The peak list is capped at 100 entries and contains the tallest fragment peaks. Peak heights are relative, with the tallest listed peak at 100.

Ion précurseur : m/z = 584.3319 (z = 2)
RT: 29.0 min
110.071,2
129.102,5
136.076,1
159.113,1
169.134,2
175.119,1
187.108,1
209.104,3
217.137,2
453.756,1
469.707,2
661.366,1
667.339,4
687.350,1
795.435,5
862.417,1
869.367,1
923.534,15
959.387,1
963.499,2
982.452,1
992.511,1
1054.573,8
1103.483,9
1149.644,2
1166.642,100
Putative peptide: IMKKIRESY, confident
PTMs: none
Calculated monoisotopic mass: 1166.6482 Da
Backbone bonds with an ion: 4 of 8
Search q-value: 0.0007
Species: Homo sapiens
Precursor neutral mass: 1166.649 Da
Annotated peaks: 136.076: Imm-Y, 217.137: a2, 453.756: y7-NH3++, 667.339: y5, 795.435: y6, 923.534: y7, 1054.573: y8

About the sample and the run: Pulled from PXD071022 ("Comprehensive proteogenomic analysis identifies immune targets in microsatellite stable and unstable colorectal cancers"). Sample species: Homo sapiens. Recorded for this sample: material: primary tumor tissue (colon); clinical group: colorectal adenocarcinoma; extract: HLA class I peptides (W6/32 immunoprecipitation). Prep note: protease digestion skipped. Tandem mass spectra were obtained on Orbitrap Ascend.